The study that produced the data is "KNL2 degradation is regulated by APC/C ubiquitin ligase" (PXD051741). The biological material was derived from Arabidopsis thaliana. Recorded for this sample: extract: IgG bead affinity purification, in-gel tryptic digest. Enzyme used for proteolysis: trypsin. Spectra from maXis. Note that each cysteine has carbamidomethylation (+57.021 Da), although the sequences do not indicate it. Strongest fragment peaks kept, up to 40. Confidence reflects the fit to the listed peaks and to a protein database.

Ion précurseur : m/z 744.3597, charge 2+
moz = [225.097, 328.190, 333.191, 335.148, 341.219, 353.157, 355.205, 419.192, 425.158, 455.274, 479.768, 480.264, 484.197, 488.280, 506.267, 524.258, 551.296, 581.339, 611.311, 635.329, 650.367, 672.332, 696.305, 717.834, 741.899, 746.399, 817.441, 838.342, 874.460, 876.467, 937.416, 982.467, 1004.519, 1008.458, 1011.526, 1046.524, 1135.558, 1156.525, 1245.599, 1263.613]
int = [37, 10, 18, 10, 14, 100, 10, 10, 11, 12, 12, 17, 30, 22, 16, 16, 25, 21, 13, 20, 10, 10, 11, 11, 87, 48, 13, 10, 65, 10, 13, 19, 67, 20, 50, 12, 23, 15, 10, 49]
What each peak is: 333.191 -> y2 +WK; 480.264 -> y3 +F; 551.296 -> y4 +A; 650.367 -> y5 +V; 1004.519 -> y8 +PEQ; 1135.558 -> y9 +M; 1263.613 -> y10 +Q; 225.097 -> b2 +SH; 353.157 -> b3 +Q; 484.197 -> b4 +M; 838.342 -> b7 +PEQ; 937.416 -> b8 +V; 1008.458 -> b9 +A; 1245.599 -> y10-18; 335.148 -> b3-18; 672.332 -> int PEQVAF
Interpretation: SHQMPEQVAFWK (confidence 0.99)
Modifications: none; Calculated monoisotopic mass: 1486.7027 Da; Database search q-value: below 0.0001; Neutral mass: 1486.705 Da; Order taken from the database: S1-H2, P5-Q7, W11-K12